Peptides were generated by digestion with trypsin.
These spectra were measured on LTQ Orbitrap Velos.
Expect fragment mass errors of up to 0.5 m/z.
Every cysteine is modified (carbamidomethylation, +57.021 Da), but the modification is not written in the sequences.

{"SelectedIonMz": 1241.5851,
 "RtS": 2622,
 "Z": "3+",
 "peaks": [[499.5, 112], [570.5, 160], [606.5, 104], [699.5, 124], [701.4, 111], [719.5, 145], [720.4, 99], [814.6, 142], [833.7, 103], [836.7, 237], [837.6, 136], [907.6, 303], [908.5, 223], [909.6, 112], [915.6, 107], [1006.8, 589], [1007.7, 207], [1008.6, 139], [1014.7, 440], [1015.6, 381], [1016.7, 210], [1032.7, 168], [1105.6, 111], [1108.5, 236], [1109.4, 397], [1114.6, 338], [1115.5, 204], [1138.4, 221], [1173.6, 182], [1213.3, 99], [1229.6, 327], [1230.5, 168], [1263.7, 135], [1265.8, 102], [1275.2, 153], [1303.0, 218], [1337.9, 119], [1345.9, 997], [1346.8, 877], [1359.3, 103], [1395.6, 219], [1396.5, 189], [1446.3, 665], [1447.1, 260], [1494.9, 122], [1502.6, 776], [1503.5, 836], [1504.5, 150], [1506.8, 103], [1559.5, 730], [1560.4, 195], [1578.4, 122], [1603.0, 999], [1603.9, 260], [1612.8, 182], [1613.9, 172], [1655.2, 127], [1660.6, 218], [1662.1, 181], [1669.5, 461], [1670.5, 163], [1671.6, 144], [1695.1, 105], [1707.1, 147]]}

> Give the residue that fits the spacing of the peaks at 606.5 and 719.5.
A difference of 113.0 is observed; it matches leucine or isoleucine (L/I), residue mass 113.1.

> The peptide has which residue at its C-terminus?
Arginine, written R.

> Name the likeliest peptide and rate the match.
YFAHSILTVSEEEWNTGQTYTCVVAHEALPNR
ID confidence: 90%

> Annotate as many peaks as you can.
499.5,y4
570.5,y5
606.5,b5
699.5,y6
701.4,b6-18
719.5,b6
814.6,b7-18
836.7,y7
837.6,y7 isotope
907.6,y8
908.5,y8 isotope
915.6,b8-18
1006.8,y9
1007.7,y9 isotope
1014.7,b9-18
1032.7,b9
1105.6,y10
1109.4,y19^2
1173.6,y20^2
1265.8,y11
1303.0,y22^2
1359.3,b23^2
1446.3,y25^2
1502.6,y26^2
1506.8,b13
1559.5,y27^2
1603.0,y28^2
1612.8,b28^2 or y14-18
1660.6,b29-18^2
1669.5,b29^2
1707.1,y30^2

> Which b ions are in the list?
b5, b6, b9, b13, b23 and b29.

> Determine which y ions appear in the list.
y4, y5, y6, y7, y8, y9, y10, y11, y19, y20, y22, y25, y26, y27, y28 and y30.

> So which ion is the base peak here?
Ion y28^2 is the peak at m/z 1603.0: the last 28 residues (SILTVSEEEWNTGQTYTCVVAHEALPNR), charge 2+.

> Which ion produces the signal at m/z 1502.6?
It is y26^2 at m/z 1502.6: the last 26 residues (LTVSEEEWNTGQTYTCVVAHEALPNR), charge 2+.